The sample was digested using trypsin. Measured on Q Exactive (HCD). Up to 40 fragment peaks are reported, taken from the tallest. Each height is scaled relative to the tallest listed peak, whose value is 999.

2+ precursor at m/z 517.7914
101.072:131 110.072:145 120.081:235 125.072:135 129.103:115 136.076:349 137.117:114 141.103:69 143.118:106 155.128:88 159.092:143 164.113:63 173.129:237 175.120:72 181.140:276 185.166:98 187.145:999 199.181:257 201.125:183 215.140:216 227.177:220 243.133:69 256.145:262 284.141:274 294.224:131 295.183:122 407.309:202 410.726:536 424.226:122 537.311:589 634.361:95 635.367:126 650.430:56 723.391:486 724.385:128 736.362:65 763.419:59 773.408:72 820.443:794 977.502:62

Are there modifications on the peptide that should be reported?
Yes, it bears a heavy SILAC label on R8.

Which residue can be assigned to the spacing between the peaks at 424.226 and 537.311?
Gap of 113.085 observed, consistent with residue mass 113.084 for leucine or isoleucine (L/I).

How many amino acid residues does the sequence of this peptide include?
Residues: 8.

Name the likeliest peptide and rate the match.
TIPWLENR(+6.02) - very high, 99%

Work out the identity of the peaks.
159.092 W immonium
164.113 y1-17
181.140 y1
187.145 a2
215.140 b2
243.133 int LE
256.145 int PW-28
284.141 int PW
295.183 y2
410.726 y6^2
424.226 y3
537.311 y4
723.391 y5
820.443 y6

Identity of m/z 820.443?
Peak at m/z 820.443, assigned y6: the last 6 residues (PWLENR), charge 1+.

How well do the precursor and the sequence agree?
From the calculated m/z, 517.7899, an error of +2.9 ppm follows.

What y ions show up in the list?
y1, y2, y3, y4, y5 and y6.

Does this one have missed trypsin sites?
No, none.